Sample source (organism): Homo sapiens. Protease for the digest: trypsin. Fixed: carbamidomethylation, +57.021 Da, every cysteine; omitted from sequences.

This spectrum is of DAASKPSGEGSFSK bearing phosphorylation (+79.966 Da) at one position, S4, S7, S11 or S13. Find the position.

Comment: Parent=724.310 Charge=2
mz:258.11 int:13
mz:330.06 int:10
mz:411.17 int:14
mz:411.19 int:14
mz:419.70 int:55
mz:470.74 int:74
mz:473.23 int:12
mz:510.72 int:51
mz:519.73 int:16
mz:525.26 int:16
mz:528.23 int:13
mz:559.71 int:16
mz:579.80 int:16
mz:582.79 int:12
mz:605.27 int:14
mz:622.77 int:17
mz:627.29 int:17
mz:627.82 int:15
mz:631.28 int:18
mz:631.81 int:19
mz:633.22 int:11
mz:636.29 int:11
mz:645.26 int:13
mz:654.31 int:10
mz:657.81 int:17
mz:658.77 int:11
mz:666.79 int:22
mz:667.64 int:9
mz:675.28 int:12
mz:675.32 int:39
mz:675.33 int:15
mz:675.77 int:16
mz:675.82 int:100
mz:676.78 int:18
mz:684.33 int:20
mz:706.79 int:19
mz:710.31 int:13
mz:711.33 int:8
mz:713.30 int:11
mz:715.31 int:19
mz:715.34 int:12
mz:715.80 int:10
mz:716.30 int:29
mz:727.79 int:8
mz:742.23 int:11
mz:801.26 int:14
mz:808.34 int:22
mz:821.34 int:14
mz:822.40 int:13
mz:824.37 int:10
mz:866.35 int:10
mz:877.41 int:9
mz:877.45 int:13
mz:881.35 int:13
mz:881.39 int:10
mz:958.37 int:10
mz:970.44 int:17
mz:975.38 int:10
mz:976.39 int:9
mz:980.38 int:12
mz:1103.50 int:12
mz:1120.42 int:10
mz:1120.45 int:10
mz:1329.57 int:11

Checked against b5 at 473.23, y9 at 975.38 and y10 at 1103.50: S7 fits, no fit for S4. Fits S7, not S11: y5 at 525.26, y6 at 654.31 and b10 at 980.38. S7, not S13, is consistent with y5 at 525.26, y6 at 654.31 and b10 at 980.38. With the modification at S7, the peptide reads DAASKPS(ph)GEGSFSK.

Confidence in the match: 98%
Marked peaks:
258.11  b3
473.23  b5
525.26  y5
622.77  y12-NH3^2
631.28  y12^2
636.29  y6-H2O
654.31  y6
666.79  y13^2
675.32  prec-H3PO4^2
711.33  y7
715.31  prec-H2O^2
715.80  prec-NH3^2
877.41  y9-H3PO4
958.37  y9-NH3
975.38  y9
980.38  b10
1103.50  y10